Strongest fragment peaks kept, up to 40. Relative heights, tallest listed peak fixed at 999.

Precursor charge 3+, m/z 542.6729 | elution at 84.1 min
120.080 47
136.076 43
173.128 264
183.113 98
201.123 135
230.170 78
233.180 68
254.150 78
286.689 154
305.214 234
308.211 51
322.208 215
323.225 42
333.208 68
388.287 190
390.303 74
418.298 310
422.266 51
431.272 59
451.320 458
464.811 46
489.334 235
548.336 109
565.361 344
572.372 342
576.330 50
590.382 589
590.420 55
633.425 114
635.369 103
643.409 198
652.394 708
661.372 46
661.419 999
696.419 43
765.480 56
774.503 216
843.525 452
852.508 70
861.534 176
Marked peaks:
int. LS-28: 173.128
int. LS-18: 183.113
int. LS: 201.123
tag ion: 305.214
a1: 390.303
b1: 418.298
y1: 451.320
b2: 489.334
y2-17: 548.336
y2: 565.361
b3-18: 572.372
b3: 590.382
a4: 633.425
y3-17: 635.369
b4-18: 643.409
y3: 652.394
b4: 661.419
y4: 765.480
b5: 774.503
b6-18: 843.525
y5: 852.508
b6: 861.534
Peptide candidates:
1) [TMTpro]-LATALSLSNK[TMTpro], secure, 99%
PTMs: a TMTpro tag on the N-terminus and a TMTpro tag on K10
Chemical formula: C60[13C]14H130N14[15N]4O21
Calculated mass: 1625.0009 Da
Mass error: -2.5 ppm
Explained intensity: 82%
Backbone bonds with an ion: 9 of 9
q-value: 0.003
Protein: Apolipoprotein B-100 (APOB, P04114)
Position in protein: 3395-3404
Protein's organism: Homo sapiens

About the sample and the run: This one is from Homo sapiens. enzyme=trypsin. The peptide ions were fragmented by HCD; the mass spectrometer was Orbitrap Exploris 480.